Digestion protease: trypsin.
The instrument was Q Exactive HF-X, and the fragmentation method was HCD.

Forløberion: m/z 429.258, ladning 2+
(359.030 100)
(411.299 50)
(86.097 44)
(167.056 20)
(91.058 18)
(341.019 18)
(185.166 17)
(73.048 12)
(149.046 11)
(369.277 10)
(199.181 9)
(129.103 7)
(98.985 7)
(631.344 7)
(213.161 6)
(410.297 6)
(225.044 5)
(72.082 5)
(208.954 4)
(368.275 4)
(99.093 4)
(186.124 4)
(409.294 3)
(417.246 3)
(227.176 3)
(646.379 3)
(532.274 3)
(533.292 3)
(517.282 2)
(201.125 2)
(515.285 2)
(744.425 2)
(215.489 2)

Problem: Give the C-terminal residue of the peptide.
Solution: Arginine, symbol R.

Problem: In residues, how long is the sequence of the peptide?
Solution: 7 residues.

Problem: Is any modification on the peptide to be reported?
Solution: No modification to report.

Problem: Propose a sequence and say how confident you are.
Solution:
1) ILVDIER: 98%

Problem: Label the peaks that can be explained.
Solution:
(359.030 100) none
(411.299 50) none
(86.097 44) immonium L/I
(167.056 20) none
(91.058 18) none
(341.019 18) none
(185.166 17) none
(73.048 12) none
(149.046 11) none
(369.277 10) none
(199.181 9) a2
(129.103 7) none
(98.985 7) none
(631.344 7) y5
(213.161 6) none
(410.297 6) none
(225.044 5) none
(72.082 5) immonium V
(208.954 4) none
(368.275 4) none
(99.093 4) none
(186.124 4) none
(409.294 3) none
(417.246 3) y3
(227.176 3) b2
(646.379 3) none
(532.274 3) y4
(533.292 3) none
(517.282 2) none
(201.125 2) none
(515.285 2) none
(744.425 2) y6
(215.489 2) none

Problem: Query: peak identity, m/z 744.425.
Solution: That peak, m/z 744.425, is y6: the last 6 residues (LVDIER), charge 1+.

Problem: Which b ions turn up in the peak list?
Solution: b2.

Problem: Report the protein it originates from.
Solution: U1 small nuclear ribonucleoprotein 70 kDa homolog, putative (PF3D7_1367100, Q8ID37), residues 168 to 174.